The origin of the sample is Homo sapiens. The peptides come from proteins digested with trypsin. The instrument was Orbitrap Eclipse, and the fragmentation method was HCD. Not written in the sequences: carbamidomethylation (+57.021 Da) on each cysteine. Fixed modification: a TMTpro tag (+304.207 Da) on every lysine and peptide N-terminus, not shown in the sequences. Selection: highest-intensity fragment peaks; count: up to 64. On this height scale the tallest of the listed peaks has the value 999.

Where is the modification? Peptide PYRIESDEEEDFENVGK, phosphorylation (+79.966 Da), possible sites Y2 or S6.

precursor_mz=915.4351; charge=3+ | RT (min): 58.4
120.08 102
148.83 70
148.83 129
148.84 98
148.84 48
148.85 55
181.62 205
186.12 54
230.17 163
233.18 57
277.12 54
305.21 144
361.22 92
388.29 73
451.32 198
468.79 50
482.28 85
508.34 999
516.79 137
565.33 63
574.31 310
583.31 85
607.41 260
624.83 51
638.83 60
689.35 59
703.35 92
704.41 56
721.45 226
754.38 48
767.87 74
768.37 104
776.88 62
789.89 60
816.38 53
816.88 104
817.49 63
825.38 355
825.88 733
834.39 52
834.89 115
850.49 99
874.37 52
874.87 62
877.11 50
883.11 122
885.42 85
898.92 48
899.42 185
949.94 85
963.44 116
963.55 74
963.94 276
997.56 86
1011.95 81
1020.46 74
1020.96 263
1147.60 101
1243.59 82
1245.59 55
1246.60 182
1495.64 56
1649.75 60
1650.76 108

Take b3^2 at 361.22, b5^2 at 482.28 and b5 at 963.55: this evidence fits S6 and not Y2. S6 is the modified position, so the peptide reads PYRIES(ph)DEEEDFENVGK.

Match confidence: 0.99
Fragment ions: [(120.08, "Imm-F"), (277.12, "FE internal"), (305.21, "tag ion"), (361.22, "b3^2"), (451.32, "y1"), (482.28, "b5^2"), (508.34, "y2"), (516.79, "b6-H3PO4^2"), (565.33, "b2"), (574.31, "b7-H3PO4^2"), (607.41, "y3"), (638.83, "b8-H3PO4^2"), (703.35, "b9-H3PO4^2"), (704.41, "b3-NH3"), (721.45, "y4"), (767.87, "b10-H3PO4^2"), (768.37, "b10-H3PO4^2 iso1"), (817.49, "b4-NH3"), (825.38, "b11-H3PO4^2"), (850.49, "y5"), (874.37, "b11^2"), (874.87, "b11^2 iso1"), (898.92, "b12-H3PO4^2"), (963.44, "b13-H3PO4^2"), (963.55, "b5"), (997.56, "y6"), (1020.46, "b14-H3PO4^2"), (1147.60, "b7-H3PO4"), (1245.59, "b7"), (1649.75, "b11-H3PO4"), (1650.76, "b11-H3PO4 iso1")]